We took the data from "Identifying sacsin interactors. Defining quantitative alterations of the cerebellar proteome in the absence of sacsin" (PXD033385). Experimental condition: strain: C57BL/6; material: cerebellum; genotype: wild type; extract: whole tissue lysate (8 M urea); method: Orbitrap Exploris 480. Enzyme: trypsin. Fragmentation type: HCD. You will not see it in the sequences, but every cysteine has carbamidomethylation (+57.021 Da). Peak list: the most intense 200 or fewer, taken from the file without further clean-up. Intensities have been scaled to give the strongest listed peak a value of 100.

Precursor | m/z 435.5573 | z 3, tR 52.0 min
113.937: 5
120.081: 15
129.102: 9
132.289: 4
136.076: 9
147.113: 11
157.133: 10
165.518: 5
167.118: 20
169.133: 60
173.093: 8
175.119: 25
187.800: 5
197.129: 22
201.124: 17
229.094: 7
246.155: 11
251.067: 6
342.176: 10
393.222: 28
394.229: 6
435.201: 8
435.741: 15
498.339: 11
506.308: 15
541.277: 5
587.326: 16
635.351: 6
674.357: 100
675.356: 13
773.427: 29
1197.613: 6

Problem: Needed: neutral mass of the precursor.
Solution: Take the m/z, subtract 1.00728, multiply what remains by 3, and you get 1303.650 Da.

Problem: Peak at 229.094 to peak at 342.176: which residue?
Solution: Between the peaks lies a gap of 113.082, matching leucine or isoleucine (L/I), for which the residue mass is 113.084.

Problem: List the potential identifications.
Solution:
* NNLAGAEELFAR	99%

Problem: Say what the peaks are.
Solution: 120.081: imm(F); 175.119: y1+; 229.094: b2+; 246.155: y2+; 342.176: b3+; 393.222: y3+; 394.229: y3+ iso1; 506.308: y4+; 541.277: b6+; 635.351: y5+

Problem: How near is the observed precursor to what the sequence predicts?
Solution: The expected m/z is 435.5580, making the error -1.5 ppm.